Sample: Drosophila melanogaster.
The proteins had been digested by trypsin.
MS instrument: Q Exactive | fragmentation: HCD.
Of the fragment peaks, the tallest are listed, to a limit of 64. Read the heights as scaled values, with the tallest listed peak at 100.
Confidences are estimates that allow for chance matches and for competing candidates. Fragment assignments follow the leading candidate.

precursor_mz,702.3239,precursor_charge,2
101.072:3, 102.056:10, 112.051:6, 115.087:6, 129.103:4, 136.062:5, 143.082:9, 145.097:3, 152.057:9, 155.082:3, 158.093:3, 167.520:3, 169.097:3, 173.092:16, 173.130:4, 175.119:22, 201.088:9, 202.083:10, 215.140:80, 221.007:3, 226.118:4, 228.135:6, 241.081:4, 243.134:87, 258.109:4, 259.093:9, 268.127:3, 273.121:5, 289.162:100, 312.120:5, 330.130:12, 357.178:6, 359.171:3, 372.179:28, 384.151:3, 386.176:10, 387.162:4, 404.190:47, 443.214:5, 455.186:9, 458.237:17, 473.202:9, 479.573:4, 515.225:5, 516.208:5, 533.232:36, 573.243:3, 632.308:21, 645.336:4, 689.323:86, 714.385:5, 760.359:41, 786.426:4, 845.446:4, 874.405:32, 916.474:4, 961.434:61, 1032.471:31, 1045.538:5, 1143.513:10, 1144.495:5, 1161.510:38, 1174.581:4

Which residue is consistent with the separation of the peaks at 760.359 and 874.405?
The step is 114.046; asparagine (N) has residue mass 114.043 and matches it.

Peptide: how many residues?
Number of residues: 14.

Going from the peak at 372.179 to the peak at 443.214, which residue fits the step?
The match is alanine (A): gap 71.035, residue mass 71.037.

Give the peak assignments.
175.119 -> y1; 289.162 -> y3; 404.190 -> y4; 533.232 -> y5; 689.323 -> y7; 760.359 -> y8; 874.405 -> y9; 961.434 -> y10; 1032.471 -> y11; 1161.510 -> y12; 243.134 -> b2; 372.179 -> b3; 443.214 -> b4; 158.093 -> y1-NH3; 386.176 -> y4-H2O; 387.162 -> y4-NH3; 515.225 -> y5-H2O; 516.208 -> y5-NH3; 1143.513 -> y12-H2O; 1144.495 -> y12-NH3; 215.140 -> a2; 173.092 -> internal EA-CO; 201.088 -> internal EA; 202.083 -> internal SN; 228.135 -> internal AGV; 241.081 -> internal EE-H2O; 259.093 -> internal EE; 273.121 -> internal ASN; 312.120 -> internal EEA-H2O; 330.130 -> internal EEA; 357.178 -> internal AGVE; 102.056 -> immonium E

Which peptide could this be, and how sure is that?
LEEASNAGVEN(+0.98)GGR (98%)

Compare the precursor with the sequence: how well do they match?
Theoretical m/z 702.3235; mass error +0.6 ppm.

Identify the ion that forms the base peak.
The peak at m/z 289.162 is y3: the last 3 residues (GGR), charge 1+.

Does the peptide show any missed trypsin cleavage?
No missed cleavages.